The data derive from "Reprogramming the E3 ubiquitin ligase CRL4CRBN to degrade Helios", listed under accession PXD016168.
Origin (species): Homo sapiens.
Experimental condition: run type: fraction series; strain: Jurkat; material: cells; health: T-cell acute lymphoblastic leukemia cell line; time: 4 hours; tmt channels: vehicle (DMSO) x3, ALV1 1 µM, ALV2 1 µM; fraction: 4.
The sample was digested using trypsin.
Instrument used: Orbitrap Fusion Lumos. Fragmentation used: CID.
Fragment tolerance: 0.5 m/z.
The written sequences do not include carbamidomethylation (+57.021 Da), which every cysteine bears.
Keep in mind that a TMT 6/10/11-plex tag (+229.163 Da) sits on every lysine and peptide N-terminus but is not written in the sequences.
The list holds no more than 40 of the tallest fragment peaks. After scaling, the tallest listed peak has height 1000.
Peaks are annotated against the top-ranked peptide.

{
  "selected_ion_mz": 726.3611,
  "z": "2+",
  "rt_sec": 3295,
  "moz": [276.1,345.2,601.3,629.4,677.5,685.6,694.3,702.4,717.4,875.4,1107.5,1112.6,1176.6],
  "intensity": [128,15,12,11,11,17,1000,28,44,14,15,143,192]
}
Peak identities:
276.1  y(2) +TR
1107.5  y(9)
345.2  b(1) +D
629.4  b(4) +GNI
875.4  b(6) +M[Oxidation]V
1176.6  b(8) +WD
601.3  a(4)
717.4  precursor-18^2
Plausible peptides:
1. DGNIM[Oxidation]VWDTR	90%
Calculated monoisotopic mass: 1450.7078 Da | Precursor error: -0.1 ppm | Intensity explained: 26% | Backbone bonds with an ion: 4 of 9 | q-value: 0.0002 | Protein: Denticleless protein homolog (DTL, Q9NZJ0) | Protein positions: 162-171 | Taxon: Homo sapiens